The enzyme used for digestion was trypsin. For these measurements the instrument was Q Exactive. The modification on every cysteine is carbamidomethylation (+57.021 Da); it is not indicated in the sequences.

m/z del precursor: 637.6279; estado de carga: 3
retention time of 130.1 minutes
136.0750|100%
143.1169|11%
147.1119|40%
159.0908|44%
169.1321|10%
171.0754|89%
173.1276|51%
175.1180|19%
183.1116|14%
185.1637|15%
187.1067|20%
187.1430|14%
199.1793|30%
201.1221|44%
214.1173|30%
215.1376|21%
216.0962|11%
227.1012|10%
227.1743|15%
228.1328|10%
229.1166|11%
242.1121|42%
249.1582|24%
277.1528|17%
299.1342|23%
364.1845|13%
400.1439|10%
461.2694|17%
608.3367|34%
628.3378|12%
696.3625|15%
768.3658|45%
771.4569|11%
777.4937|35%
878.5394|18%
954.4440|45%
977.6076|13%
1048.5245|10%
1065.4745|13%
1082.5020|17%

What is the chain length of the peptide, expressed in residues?
18 residues.

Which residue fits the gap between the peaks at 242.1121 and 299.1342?
The gap amounts to 57.0221; the matching residue is glycine (G) at residue mass 57.0215.

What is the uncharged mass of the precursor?
The value is 1909.862 Da, the product of (m/z − 1.00728) and 3.

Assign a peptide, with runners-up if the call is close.
#1 [Acetyl]-AGAGGGTSDLQWCFSQVK (near certain, 99%)

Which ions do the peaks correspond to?
147.11 = y1, 461.27 = y4, 608.34 = y5, 768.37 = y6, 954.44 = y7, 1082.50 = y8, 171.08 = b2, 242.11 = b3, 299.13 = b4, 1065.47 = y8-NH3, 214.12 = a3, 201.12 = internal DL-CO, 216.10 = internal SQ, 228.13 = internal QV, 229.12 = internal DL, 159.09 = imm. W

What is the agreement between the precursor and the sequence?
The m/z should be 637.6282 in theory, so the error is -0.5 ppm.

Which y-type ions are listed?
y1, y4, y5, y6, y7 and y8.